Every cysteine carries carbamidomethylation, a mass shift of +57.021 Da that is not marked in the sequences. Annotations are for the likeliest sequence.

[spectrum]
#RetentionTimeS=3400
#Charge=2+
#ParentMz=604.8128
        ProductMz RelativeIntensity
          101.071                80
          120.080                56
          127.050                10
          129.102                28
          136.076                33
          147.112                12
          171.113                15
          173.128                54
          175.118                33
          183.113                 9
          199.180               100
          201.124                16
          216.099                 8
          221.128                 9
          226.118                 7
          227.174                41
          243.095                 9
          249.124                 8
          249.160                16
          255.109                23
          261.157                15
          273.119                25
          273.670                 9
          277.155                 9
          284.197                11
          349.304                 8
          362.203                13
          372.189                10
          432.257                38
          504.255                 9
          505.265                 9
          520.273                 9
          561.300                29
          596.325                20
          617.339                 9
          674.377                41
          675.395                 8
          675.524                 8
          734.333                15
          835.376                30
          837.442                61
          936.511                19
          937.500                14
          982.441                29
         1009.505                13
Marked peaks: 175.118 (y1) | 432.257 (y4) | 561.300 (y5) | 674.377 (y6) | 837.442 (y7) | 936.511 (y8) | 273.119 (b3) | 372.189 (b4) | 127.050 (b2-H2O) | 255.109 (b3-H2O) | 505.265 (VYIE internal) | 101.071 (Q immonium) | 136.076 (Y immonium)
Matches:
#1 GSQVYIEGSLR | secure
Modifications: none | Chemical formula: C52H85N15O18 | Precursor mass error: -7.2 ppm | Matched intensity: 40% | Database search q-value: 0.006 | Observed mass: 1207.611 Da

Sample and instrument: Proteins were digested with trypsin. Precursors were fragmented using HCD; instrument: Q Exactive.